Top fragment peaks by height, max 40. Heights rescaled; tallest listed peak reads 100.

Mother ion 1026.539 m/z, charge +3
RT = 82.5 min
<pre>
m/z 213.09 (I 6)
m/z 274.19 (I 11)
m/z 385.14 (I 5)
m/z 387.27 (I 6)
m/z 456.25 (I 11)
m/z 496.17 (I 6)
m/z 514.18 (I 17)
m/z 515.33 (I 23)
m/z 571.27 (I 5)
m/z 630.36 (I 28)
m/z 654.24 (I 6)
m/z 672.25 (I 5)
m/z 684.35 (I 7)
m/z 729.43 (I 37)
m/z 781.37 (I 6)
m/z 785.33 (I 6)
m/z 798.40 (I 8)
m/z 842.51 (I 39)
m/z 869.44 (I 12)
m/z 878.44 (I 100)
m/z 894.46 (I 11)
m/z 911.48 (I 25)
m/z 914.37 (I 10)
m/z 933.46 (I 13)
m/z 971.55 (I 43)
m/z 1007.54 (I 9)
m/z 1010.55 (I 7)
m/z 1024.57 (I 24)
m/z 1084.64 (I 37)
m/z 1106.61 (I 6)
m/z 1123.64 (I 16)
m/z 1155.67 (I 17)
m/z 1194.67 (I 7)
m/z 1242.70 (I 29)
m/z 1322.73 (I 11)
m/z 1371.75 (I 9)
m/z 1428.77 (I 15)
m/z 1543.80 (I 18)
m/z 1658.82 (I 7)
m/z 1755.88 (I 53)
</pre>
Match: ALGVDIDNLLVAQPDN(+0.98)GESALEIVDQLVR [confident]
PTMs: deamidation on N16 | Elemental formula: C133H221N35O48 | Calculated mass: 3076.5928 Da | Bonds covered: 22 of 28 | From protein: Protein RecA (recA, P74737) | Protein positions: 108-136 | Taxon: Synechocystis sp. | Neutral mass: 3076.595 Da | Order not fixed by the main ion series: A1-D5, I6-D7, V28-R29
Annotated peaks: {"int(PD)": 213.09, "y2": 274.19, "int(PDN(+0.98)G)": 385.14, "y3": 387.27, "b5": 456.25, "int(PDN(+0.98)GE)": 514.18, "y4": 515.33, "y5": 630.36, "b7": 684.35, "y6": 729.43, "b8-NH3": 781.37, "b8": 798.40, "y7": 842.51, "y16-H2O++": 869.44, "y16++": 878.44, "b9-NH3": 894.46, "b9": 911.48, "y17-H2O++": 933.46, "y8": 971.55, "b10-NH3": 1007.54, "b10": 1024.57, "y9": 1084.64, "b11-NH3": 1106.61, "b11": 1123.64, "y10": 1155.67, "b12": 1194.67, "y11": 1242.70, "b13": 1322.73, "y12": 1371.75, "y13": 1428.77, "y14": 1543.80, "y15": 1658.82, "y16": 1755.88}

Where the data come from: Sample organism: Synechocystis sp. PCC 6803 substr. GT-I. Experimental condition: strain: PCC 6803 substrain GT-I; material: cells; medium: BG-11; setting: turbidostat photobioreactor, artificial day-night light regime, 7% CO2. Protease: trypsin. Fragmentation was carried out by HCD, with Q Exactive HF as the instrument.